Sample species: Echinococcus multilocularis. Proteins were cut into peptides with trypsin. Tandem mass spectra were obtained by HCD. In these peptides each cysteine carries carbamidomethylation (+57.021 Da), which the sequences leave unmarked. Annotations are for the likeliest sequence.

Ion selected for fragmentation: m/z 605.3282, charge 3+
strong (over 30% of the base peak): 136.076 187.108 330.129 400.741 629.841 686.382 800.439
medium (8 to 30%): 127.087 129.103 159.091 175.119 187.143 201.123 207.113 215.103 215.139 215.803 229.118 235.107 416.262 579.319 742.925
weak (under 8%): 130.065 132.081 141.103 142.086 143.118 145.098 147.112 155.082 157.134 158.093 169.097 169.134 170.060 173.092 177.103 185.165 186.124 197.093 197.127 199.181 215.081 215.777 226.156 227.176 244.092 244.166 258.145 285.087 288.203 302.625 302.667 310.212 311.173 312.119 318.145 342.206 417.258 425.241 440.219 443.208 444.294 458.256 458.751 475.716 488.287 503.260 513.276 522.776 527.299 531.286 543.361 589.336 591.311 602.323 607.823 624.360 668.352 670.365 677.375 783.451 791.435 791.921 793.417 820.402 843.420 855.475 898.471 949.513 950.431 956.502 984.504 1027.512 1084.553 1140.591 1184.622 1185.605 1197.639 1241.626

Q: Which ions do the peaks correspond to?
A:
y1 +R 175.119
y2 +I 288.203
y3 +Q 416.262
y4 +D 531.286
y6(2+) +IR 400.741
y7(2+) +D 458.256
y8(2+) +E 522.776
y9(2+) +L 579.319
y10(2+) +T 629.841
y11(2+) +L 686.382
y12(2+) +L 742.925
y13(2+) +D 800.439
b2 +DV 215.103
b3 +D 330.129
b4 +L 443.208
y1-NH3 158.093
y4-H2O 513.276
y5-NH3 670.365
y6-NH3 783.451
y7-NH3 898.471
y8-NH3 1027.512
y9-NH3 1140.591
y11-H2O(2+) 677.375
y13-H2O(2+) 791.435
y13-NH3(2+) 791.921
b2-H2O 197.093
b3-H2O 312.119
a2 187.108
internal LT-CO 187.143
internal LT-H2O 197.127
internal LL-CO 199.181
internal DL-CO 201.123
internal LT 215.139
internal LL 227.176
internal DL 229.118
internal DQ 244.092

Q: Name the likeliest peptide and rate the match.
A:
1. DVDLLTLEDIRDQIR: confident, 99%

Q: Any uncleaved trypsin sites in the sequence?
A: 1: after R11.

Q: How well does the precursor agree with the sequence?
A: Against the calculated m/z of 605.3267, the error is +2.5 ppm.